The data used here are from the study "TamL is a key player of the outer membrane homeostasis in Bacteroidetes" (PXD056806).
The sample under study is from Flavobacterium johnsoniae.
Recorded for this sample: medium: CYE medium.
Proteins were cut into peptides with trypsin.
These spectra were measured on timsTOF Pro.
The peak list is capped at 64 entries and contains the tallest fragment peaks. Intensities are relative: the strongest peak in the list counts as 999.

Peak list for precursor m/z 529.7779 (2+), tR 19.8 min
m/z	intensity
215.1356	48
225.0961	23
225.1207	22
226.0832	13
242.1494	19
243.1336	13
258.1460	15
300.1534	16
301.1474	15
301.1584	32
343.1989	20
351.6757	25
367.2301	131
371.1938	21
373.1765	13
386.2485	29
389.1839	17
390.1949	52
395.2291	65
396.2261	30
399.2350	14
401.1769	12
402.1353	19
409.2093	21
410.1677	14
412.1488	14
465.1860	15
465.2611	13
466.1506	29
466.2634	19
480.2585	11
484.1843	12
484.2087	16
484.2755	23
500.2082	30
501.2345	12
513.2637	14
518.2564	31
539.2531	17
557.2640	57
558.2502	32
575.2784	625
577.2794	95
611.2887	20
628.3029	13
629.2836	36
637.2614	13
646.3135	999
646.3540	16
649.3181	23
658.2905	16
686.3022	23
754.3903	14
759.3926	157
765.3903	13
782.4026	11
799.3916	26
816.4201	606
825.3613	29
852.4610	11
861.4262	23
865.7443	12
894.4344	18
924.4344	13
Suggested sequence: ELGLAGQNEK (prob. 0.99)
Formula: C44H75N13O17
Error: +0.8 ppm
Intensity explained: 77%
Bond coverage: 7 of 9
Source protein: Phospho-N-acetylmuramoyl-pentapeptide-transferase (mraY, A5FIY0)
Protein positions: 61-70
Organism: Flavobacterium johnsoniae
Observed mass: 1057.541 Da
Fragment matches:
215.1356	48	a2
225.0961	23	n/a
225.1207	22	b2-H2O
226.0832	13	n/a
242.1494	19	internal-GLA
243.1336	13	b2
258.1460	15	y2-H2O
300.1534	16	b3
301.1474	15	n/a
301.1584	32	n/a
343.1989	20	n/a
351.6757	25	n/a
367.2301	131	n/a
371.1938	21	y7-H2O++
373.1765	13	n/a
386.2485	29	n/a
389.1839	17	n/a
390.1949	52	y3
395.2291	65	b4-H2O
396.2261	30	n/a
399.2350	14	n/a
401.1769	12	n/a
402.1353	19	n/a
409.2093	21	n/a
410.1677	14	n/a
412.1488	14	n/a
465.1860	15	n/a
465.2611	13	y9++
466.1506	29	n/a
466.2634	19	b5-H2O
480.2585	11	n/a
484.1843	12	n/a
484.2087	16	n/a
484.2755	23	b5
500.2082	30	n/a
501.2345	12	y4-NH3
513.2637	14	n/a
518.2564	31	y4
539.2531	17	n/a
557.2640	57	y5-H2O
558.2502	32	y5-NH3
575.2784	625	y5
577.2794	95	n/a
611.2887	20	n/a
628.3029	13	y6-H2O
629.2836	36	y6-NH3
637.2614	13	n/a
646.3135	999	y6
646.3540	16	n/a
649.3181	23	n/a
658.2905	16	n/a
686.3022	23	n/a
754.3903	14	n/a
759.3926	157	y7
765.3903	13	b8-H2O
782.4026	11	n/a
799.3916	26	y8-NH3
816.4201	606	y8
825.3613	29	n/a
852.4610	11	n/a
861.4262	23	n/a
865.7443	12	n/a
894.4344	18	b9-H2O
924.4344	13	n/a